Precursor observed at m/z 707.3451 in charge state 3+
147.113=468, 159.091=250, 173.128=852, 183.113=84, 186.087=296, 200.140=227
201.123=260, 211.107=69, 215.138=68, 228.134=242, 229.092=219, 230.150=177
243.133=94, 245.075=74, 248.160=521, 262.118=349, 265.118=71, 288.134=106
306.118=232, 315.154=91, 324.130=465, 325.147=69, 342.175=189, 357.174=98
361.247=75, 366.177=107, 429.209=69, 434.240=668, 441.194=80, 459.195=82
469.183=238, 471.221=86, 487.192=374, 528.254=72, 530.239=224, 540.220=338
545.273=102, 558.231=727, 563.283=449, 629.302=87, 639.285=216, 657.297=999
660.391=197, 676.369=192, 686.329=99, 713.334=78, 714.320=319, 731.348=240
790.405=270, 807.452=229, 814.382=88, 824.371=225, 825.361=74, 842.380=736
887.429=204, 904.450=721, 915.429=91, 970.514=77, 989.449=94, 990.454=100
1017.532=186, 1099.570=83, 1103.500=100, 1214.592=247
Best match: EGHYAVGQFNINNLEWTK (99%)
Formula: C96H138N26O29
Theoretical neutral mass: 2119.0123 Da
Mass error: +0.6 ppm
Explained intensity: 79%
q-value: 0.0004
Fragment assignments: y1 at 147.113 | y2 at 248.160 | y3 at 434.240 | y4 at 563.283 | y5 at 676.369 | y6 at 790.405 | y7 at 904.450 | y8 at 1017.532 | b3 at 324.130 | b4 at 487.192 | b5 at 558.231 | b6 at 657.297 | b7 at 714.320 | b8 at 842.380 | b9 at 989.449 | b10 at 1103.500 | y2-H2O at 230.150 | y4-H2O at 545.273 | y7-NH3 at 887.429 | b3-H2O at 306.118 | b4-H2O at 469.183 | b5-H2O at 540.220 | b6-H2O at 639.285 | b8-H2O at 824.371 | b8-NH3 at 825.361 | a4 at 459.195 | a5 at 530.239 | a6 at 629.302 | a7 at 686.329 | a8 at 814.382 | internal-GQ at 186.087 | internal-NI-CO at 200.140 | internal-LE-CO at 215.138 | internal-NI at 228.134 | internal-NN at 229.092 | internal-LE at 243.133 | internal-FN at 262.118 | internal-WT at 288.134 | internal-NIN at 342.175 | internal-NLE at 357.174 | internal-NNLE at 471.221 | Imm-W at 159.091 | b9 13C at 990.454

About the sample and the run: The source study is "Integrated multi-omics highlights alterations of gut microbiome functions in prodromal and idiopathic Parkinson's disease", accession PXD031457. Conditions of this sample: organism: human gut metagenome; material: feces. Proteins were proteolysed with trypsin. The instrument in this experiment was Q Exactive HF.